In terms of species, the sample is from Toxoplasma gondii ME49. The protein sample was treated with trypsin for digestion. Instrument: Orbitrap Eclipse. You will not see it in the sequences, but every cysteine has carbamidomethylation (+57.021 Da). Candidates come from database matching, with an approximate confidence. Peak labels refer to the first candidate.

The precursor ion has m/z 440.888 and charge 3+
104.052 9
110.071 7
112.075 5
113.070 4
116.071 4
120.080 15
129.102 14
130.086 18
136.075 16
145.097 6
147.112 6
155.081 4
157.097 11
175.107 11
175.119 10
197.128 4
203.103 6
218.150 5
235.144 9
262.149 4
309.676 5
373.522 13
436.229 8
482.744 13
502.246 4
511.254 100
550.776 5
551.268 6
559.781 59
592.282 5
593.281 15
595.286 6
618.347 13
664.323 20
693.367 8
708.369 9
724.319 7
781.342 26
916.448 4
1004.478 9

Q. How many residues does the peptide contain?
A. 13 residues in total.

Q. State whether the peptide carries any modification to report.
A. Nope.

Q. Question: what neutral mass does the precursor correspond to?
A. Multiplying (m/z − 1.00728) by 3 gives a neutral mass of 1319.642 Da.

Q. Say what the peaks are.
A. 104.05 is imm. M; 120.08 is imm. F; 155.08 is internal PG; 175.11 is a2+; 175.12 is y1+; 203.10 is b2+; 373.52 is y11+++; 436.23 is y4+; 482.74 is y9++; 502.25 is y10-H2O++; 511.25 is y10++; 550.78 is y11-H2O++; 551.27 is y11-NH3++; 559.78 is y11++; 664.32 is y6+; 1004.48 is y10-NH3+

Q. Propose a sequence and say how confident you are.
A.
#1 TTPGGSRPMGGFR, 0.99